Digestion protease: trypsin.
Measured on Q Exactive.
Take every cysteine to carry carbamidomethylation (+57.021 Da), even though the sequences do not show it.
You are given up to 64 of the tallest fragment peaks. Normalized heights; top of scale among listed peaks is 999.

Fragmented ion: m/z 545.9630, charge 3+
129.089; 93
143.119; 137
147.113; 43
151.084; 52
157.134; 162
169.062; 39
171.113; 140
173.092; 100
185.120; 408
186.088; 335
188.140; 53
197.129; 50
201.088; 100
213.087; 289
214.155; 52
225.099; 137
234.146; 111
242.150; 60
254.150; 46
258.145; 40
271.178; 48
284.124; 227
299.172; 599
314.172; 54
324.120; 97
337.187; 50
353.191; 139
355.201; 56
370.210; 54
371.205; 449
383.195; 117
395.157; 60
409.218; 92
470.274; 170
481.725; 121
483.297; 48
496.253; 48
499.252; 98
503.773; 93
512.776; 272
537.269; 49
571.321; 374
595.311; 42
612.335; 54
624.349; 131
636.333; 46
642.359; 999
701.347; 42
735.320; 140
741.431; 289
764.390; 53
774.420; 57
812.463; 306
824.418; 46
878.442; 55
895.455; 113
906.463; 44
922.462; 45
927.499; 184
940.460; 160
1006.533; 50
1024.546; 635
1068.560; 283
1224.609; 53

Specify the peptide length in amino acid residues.
Length: 16 residues.

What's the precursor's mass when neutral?
Taking the proton mass 1.00728 off the m/z and then multiplying by 3 gives 1634.867 Da.

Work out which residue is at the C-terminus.
K, lysine.

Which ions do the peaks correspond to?
143.119 (a2); 147.113 (y1); 171.113 (b2); 173.092 (internal AT); 186.088 (internal GQ); 201.088 (internal AE); 213.087 (internal PD); 214.155 (internal QL-CO); 225.099 (internal HS); 234.146 (y2); 242.150 (internal QL); 271.178 (a3); 284.124 (internal PDA); 299.172 (b3); 314.172 (internal LAE); 353.191 (y3-H2O); 370.210 (internal GQLA); 371.205 (y3); 383.195 (internal PDAV); 409.218 (internal ATVH); 470.274 (y4); 483.297 (b5); 503.773 (y10-H2O++); 512.776 (y10++); 571.321 (y5); 595.311 (b6-NH3); 612.335 (b6); 624.349 (y6-H2O); 642.359 (y6); 741.431 (y7); 812.463 (y8); 824.418 (b8); 895.455 (b9); 927.499 (y9); 1006.533 (y10-H2O); 1024.546 (y10)

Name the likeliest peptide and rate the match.
IGQLAEPDAVATVHSK
How sure: high, 99%

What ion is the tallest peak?
mz=642.359; ion=y6; description=the last 6 residues (ATVHSK), charge 1+

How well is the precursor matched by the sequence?
m/z calculated: 545.9615. Resulting error: +2.7 ppm.